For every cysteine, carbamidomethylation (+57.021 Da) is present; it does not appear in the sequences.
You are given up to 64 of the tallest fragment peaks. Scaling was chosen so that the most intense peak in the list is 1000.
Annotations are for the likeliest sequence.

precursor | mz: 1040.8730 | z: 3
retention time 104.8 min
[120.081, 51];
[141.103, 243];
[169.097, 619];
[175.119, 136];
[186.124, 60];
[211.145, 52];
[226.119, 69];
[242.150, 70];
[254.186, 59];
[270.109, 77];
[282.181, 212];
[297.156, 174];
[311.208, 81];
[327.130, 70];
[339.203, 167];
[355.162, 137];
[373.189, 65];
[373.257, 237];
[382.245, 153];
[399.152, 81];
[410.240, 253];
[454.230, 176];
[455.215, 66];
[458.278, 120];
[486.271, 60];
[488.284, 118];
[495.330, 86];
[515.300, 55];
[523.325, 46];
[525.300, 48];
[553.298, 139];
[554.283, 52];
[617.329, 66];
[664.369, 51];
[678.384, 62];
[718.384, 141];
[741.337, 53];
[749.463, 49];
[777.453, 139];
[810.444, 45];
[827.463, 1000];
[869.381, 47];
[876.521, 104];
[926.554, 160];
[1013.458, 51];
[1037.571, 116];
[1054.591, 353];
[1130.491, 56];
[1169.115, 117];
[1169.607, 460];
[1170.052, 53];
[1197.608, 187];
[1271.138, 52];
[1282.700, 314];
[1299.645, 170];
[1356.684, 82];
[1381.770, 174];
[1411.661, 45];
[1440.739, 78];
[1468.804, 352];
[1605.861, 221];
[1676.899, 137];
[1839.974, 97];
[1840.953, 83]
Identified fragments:
y7: 827.463
int(PA): 169.097
y10: 1169.607
y9: 1054.591
y13: 1468.804
y11: 1282.700
b5: 410.240
int(PA-CO): 141.103
y3: 373.257
y14: 1605.861
int(IPA): 282.181
y22++: 1197.608
y12: 1381.770
y24++: 1299.645
b4: 339.203
a5: 382.245
y15: 1676.899
y1: 175.119
y4: 488.284
y9-NH3: 1037.571
y16: 1839.974
a6: 495.330
a4: 311.208
int(PGDE): 399.152
int(PGD): 270.109
int(GPGD): 327.130
b3: 242.150
int(PIED): 455.215
y5: 617.329
int(PAIGF): 486.271
y23++: 1271.138
int(PIEDV): 554.283
int(IP): 211.145
immonium F: 120.081
b6: 523.325
y7-NH3: 810.444
Suggested sequence: AGIPAIGFGPGDEVYAHSVLDQVPIEDVVR (prob. 99%)
Mods: none | Error: +1.4 ppm | Intensity explained: 73% | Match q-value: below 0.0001

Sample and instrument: The sample was prepared from Moorella thermoacetica ATCC 39073. Conditions of this sample: strain: ATCC 39073. Proteins were cut into peptides with trypsin. Spectra from Orbitrap Fusion Lumos, fragmentation method HCD.